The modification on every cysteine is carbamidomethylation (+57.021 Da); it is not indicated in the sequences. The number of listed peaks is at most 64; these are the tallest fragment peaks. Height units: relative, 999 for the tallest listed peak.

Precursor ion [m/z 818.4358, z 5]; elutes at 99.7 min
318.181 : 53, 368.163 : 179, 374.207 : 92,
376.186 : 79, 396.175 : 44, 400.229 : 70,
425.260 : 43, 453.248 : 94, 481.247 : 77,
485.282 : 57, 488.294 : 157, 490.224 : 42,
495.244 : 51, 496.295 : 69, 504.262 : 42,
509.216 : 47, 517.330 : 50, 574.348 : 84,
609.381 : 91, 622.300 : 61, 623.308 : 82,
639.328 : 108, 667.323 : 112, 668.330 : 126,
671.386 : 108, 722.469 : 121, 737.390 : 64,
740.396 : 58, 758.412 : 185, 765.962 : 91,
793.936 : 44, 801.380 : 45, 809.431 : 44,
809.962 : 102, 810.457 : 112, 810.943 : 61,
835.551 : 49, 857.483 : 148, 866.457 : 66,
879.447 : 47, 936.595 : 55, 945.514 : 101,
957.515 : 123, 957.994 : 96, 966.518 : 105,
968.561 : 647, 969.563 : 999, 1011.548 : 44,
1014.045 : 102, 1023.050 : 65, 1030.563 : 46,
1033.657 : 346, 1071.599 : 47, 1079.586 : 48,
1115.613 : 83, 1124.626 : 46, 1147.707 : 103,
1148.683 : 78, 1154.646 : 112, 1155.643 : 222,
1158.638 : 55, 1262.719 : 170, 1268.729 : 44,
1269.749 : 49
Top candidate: RHEGLPGLAVQWGAIGDVGILVETMSTNDTIVSGTLPQR
Estimated confidence: 90%
Molecular formula: C178H291N51O57S; Monoisotopic mass: 4087.1161 Da; Precursor error: +6.5 ppm; Intensity explained: 15%; Protein's organism: Homo sapiens; Measured neutral mass: 4087.143 Da
Assigned peaks: [(400.229, "y3+"), (496.295, "y4-NH3+"), (671.386, "y6+"), (740.396, "y7-H2O+"), (758.412, "y7+"), (857.483, "y8+"), (879.447, "b17++"), (957.515, "b19++"), (1014.045, "b20++"), (1030.563, "b10+"), (1071.599, "y10+"), (1158.638, "b11+")]

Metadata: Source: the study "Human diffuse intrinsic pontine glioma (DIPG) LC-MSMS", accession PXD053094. The sample under study is from Homo sapiens. Sample details: material: anti-Flag immunoprecipitate from whole-cell lysate; extract: Flag affinity pull-down, SDS-PAGE gel bands. The protein sample was treated with trypsin for digestion. Spectra were acquired by HCD fragmentation; the instrument was Q Exactive HF.